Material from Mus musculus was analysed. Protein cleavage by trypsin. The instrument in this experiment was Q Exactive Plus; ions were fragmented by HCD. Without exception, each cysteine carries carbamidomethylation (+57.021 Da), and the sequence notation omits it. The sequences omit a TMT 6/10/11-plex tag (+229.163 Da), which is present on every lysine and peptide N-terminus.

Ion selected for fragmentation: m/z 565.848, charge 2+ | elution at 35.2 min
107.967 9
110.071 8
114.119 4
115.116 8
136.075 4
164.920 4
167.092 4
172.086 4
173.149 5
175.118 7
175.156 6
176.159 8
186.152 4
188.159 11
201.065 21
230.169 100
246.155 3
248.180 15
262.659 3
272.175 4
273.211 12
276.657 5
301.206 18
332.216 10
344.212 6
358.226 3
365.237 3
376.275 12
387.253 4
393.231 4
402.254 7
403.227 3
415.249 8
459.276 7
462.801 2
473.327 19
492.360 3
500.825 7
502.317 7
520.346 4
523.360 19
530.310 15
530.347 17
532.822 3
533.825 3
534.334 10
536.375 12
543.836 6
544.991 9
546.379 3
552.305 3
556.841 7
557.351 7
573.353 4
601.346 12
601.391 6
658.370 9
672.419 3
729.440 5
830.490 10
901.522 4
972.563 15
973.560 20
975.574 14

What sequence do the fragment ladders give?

For the precursor at m/z 565.848 in charge state 2+, the neutral mass is 1129.681 Da.

Here is the y series, read from the C-terminus and starting from water plus a proton (19.018):
y1 376.275: +357.257 = K(+229.16)
y2 473.327: +97.052 = P
y3 601.391: +128.064 = Q
y4 672.419: +71.028 = A
y6 830.490: +158.071 = tentatively A + S, or G + T, order unknown
Going from the last y ion to the whole peptide (MH+): 300.20 = A with the terminal +229.16

The b series is read from the N-terminus and starts from a proton (1.007):
b1 301.206: +300.199 = A with the terminal +229.16
b3 459.276: +158.070 = tentatively A + S, or G + T, order unknown
b4 530.310: +71.034 = A
b5 658.370: +128.060 = Q
Interval from the last b ion to the full peptide (MH+ less H2O): 454.31 = tentatively K(+229.16) + P, order unknown

The steps fix A[158.070 Da]AQPK, where a mass stands for residues that they leave open.

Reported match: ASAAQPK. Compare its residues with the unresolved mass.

Gap 158.070 -> SA (158.069)
The whole peptide comes to 1129.686 Da, against 1129.681 measured.

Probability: 95%
Annotated peaks:
230.169	whole tag
273.211	a1
301.206	b1
376.275	y1
459.276	b3
473.327	y2
502.317	a4
530.310	b4
556.841	prec-H2O(2+)
601.391	y3
658.370	b5
672.419	y4
830.490	y6